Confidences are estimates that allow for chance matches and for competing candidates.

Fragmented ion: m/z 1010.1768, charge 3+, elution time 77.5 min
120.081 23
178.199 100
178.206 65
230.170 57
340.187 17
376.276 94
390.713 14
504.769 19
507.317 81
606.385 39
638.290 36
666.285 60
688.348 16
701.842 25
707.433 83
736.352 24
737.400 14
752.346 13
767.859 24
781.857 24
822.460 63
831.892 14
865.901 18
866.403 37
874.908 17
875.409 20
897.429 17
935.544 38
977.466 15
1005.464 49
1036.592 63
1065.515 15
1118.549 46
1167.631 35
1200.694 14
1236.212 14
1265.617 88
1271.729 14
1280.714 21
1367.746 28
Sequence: LDGQDHPLEIFHC[Carbamidomethyl]VSLMTLDTVMK[TMT6plex] [very strong]
Theoretical neutral mass: 3027.5071 Da
Mass error: +0.5 ppm
Explained intensity: 72%
Cleavages seen: 16 of 23
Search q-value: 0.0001
Protein match: Cytochrome P450 4A14 (Cyp4a14, O35728)
Neutral mass: 3027.509 Da
Order taken from the database: L1-H6, P7-E9
Labelled peaks:
120.081 → Imm-F
230.170 → tag ion
340.187 → int. PLE
376.276 → y1
507.317 → y2
606.385 → y3
638.290 → a6
666.285 → b6
701.842 → b12++
707.433 → y4
737.400 → int. PLEIFH
781.857 → b13++
822.460 → y5
865.901 → b15-H2O++
874.908 → b15++
875.409 → b15++ 13C
935.544 → y6
977.466 → a9
1005.464 → b9
1036.592 → y7
1118.549 → b10
1167.631 → y8
1265.617 → b11
1280.714 → y9
1367.746 → y10

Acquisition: The material is from Mus musculus. The sample: run type: fraction series; material: liver; genotype: Hlcs floxed; time: 24 h fasted; tmt mix: eGFP-injected control and iCre-injected Hlcs liver knockout; fraction: 8. Digested with trypsin. Acquisition details: instrument Orbitrap Fusion Lumos, fragmentation HCD.